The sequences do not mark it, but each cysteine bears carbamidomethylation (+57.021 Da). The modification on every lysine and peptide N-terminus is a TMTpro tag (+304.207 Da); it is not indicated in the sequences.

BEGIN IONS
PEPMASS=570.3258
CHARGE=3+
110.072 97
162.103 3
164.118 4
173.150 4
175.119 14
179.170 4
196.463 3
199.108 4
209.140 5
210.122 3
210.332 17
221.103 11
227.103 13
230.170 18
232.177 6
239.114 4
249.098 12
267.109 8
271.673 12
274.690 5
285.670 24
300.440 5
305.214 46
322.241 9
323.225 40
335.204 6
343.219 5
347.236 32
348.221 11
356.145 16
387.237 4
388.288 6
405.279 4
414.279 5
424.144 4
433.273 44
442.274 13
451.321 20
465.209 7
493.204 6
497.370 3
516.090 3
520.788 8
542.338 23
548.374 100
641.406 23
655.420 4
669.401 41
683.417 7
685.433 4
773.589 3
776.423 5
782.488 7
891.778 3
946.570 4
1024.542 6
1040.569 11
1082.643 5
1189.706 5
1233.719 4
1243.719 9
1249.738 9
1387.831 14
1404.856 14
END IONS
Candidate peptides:
1. QHVPEEHPK	99%
Modifications: only the fixed ones
Theoretical neutral mass: 1707.9553 Da
Matched intensity: 61%
Source protein: Protein unc-45 homolog B (UNC45B, Q8IWX7)
Taxon: Homo sapiens
Observed mass: 1707.956 Da
Assigned peaks:
| m/z | ion |
|---|---|
| 110.072 | imm. H |
| 199.108 | int(PE-CO) |
| 227.103 | int(PE) |
| 239.114 | int(EH-CO) |
| 249.098 | int(EH-H2O) |
| 267.109 | int(EH) |
| 274.690 | y2++ |
| 285.670 | b2++ |
| 305.214 | intact tag |
| 335.204 | b3++ |
| 343.219 | y3++ |
| 356.145 | int(PEE) |
| 405.279 | a1 |
| 433.273 | b1 |
| 451.321 | y1 |
| 493.204 | int(PEEH) |
| 520.788 | y6++ |
| 542.338 | a2 |
| 548.374 | y2 |
| 641.406 | a3 |
| 669.401 | b3 |
| 685.433 | y3 |
| 1024.542 | b6 |
| 1040.569 | y6 |

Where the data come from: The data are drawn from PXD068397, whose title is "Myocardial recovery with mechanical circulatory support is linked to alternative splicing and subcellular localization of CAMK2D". The origin of the sample is Homo sapiens. Cleavage enzyme: trypsin. The experiment used Q Exactive HF-X as its mass spectrometer. Peaks come from MaxQuant's processed lists, in which most multiply charged fragments are given as 1+.